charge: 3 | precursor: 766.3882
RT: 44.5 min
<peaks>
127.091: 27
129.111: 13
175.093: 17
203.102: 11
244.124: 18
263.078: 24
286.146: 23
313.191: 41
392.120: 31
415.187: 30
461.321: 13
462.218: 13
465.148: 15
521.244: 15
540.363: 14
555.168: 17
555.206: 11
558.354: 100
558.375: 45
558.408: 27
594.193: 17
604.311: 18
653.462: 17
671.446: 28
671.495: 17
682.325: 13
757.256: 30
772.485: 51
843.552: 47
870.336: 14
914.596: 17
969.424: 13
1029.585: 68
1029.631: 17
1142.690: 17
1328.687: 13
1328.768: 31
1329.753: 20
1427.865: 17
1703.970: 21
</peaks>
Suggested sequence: AMM(+15.99)DEYLVGEIDAATIPSKVK - 70%; alternatively AM(+15.99)MDEYLVGEIDAATIPSKVK - 30%
The fragments leave the site open.
Protein: Cytochrome b5 (LOC100216924, B4FKH7)
Position in protein: 69-89
Precursor neutral mass: 2296.143 Da
Labelled peaks (best match):
ion	m/z
a2+	175.093
VGE internal	286.146
PSK internal	313.191
M(+15.99)DE internal	392.120
GEID internal	415.187
y4+	461.321
b4+	465.148
y5-H2O+	540.363
y5+	558.354
b5+	594.193
y6-H2O+	653.462
y6+	671.446
b6+	757.256
y7+	772.485
y8+	843.552
b7+	870.336
y9+	914.596
b8+	969.424
y10+	1029.585
y11+	1142.690
y13+	1328.768
y13+ isotope	1329.753
y14+	1427.865
y16+	1703.970

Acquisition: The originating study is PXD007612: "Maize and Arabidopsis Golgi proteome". Organisms in this study: Arabidopsis thaliana and Zea mays. Proteolysis was carried out with trypsin. The instrument in this experiment was TripleTOF 5600.